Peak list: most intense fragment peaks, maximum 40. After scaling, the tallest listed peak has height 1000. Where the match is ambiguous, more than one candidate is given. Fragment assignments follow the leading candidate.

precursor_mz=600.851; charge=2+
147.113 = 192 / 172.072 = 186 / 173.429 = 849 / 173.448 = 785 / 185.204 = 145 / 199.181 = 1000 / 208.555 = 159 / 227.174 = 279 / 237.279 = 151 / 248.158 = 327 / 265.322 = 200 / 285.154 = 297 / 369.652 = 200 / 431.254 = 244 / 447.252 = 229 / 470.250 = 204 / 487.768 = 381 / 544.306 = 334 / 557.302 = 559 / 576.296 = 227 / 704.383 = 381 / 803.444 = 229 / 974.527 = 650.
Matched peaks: {"y1 +K": 147.113, "y2 +T": 248.158, "y4 +AQ": 447.252, "y5 +E": 576.296, "y6 +K": 704.383, "y7 +V": 803.444, "y9 +NG": 974.527, "y9(2+)": 487.768, "y10(2+) +I": 544.306, "b2 +II": 227.174, "a2": 199.181, "internal NG": 172.072, "internal ING": 285.154}
Candidate sequences:
1. IINGVKEAQTK (firm, 99%)
Modifications: none
Monoisotopic mass: 1199.6874 Da
Intensity explained: 57%
Protein match: Lon protease (lon, Q180E4)
Position in protein: 412-422
Residues the ladder does not order: N3-G4, A8-Q9

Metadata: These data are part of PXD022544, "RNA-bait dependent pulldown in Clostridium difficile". Source species: Clostridioides difficile 630. RNA-binding proteins of Clostridium difficile strain 630 were captured from cell lysate with biotinylated bait RNAs on streptavidin beads and identified by mass spectrometry. Bait RNAs coupled to adaptor-biotin streptavidin Dynabeads M-270; lysate applied, washed, eluted with LDS sample buffer; LC-MS/MS on Orbitrap Fusion. Experimental condition: strain: 630; material: cell lysate; extract: RNA-bait pull-down eluate (streptavidin beads). Proteins were proteolysed with trypsin. Measured on Orbitrap Fusion (HCD).